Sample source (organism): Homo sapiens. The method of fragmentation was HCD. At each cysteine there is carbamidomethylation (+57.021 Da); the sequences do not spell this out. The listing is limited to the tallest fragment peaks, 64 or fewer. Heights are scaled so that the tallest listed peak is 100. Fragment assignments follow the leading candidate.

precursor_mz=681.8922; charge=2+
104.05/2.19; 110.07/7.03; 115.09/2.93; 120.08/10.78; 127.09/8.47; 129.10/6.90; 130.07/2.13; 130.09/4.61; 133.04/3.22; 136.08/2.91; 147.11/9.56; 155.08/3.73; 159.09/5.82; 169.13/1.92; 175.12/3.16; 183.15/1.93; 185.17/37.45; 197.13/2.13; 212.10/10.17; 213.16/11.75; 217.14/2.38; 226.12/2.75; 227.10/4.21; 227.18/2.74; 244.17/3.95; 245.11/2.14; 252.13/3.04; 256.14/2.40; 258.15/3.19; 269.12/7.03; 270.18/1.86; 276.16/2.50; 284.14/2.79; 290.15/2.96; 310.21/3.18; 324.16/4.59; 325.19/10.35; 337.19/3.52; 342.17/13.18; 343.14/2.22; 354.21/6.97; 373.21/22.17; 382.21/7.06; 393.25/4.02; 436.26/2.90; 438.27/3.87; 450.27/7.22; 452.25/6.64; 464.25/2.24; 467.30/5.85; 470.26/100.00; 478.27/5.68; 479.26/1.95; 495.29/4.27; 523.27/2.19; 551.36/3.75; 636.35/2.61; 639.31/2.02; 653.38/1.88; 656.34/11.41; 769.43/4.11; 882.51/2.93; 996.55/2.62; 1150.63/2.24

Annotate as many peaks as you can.
147.11 -> y1; 276.16 -> y2; 373.21 -> y3; 470.26 -> y4; 656.34 -> y5; 769.43 -> y6; 882.51 -> y7; 996.55 -> y8; 1150.63 -> y10; 213.16 -> b2; 270.18 -> b3; 129.10 -> y1-H2O; 130.09 -> y1-NH3; 258.15 -> y2-H2O; 452.25 -> y4-H2O; 639.31 -> y5-NH3; 464.25 -> b5-NH3; 185.17 -> a2; 127.09 -> int. GP-CO; 155.08 -> int. GP; 212.10 -> int. PN; 227.10 -> int. PE; 227.18 -> int. LL; 256.14 -> int. WP-CO; 269.12 -> int. GPN; 284.14 -> int. WP; 324.16 -> int. PPE; 325.19 -> int. PNL; 382.21 -> int. LGPN; 438.27 -> int. PNLL; 159.09 -> immonium W

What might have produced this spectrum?
VLGPNLLWPPEK
Estimated probability: 99%
Runners-up: nothing close

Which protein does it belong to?
Bargin (BARGIN, Q6ZT62), residues 434 to 445 (other genes whose proteins hold it: 1).

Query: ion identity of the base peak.
That's y4 at m/z 470.26, in other words the last 4 residues (PPEK), charge 1+.

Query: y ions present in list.
y1, y2, y3, y4, y5, y6, y7, y8 and y10.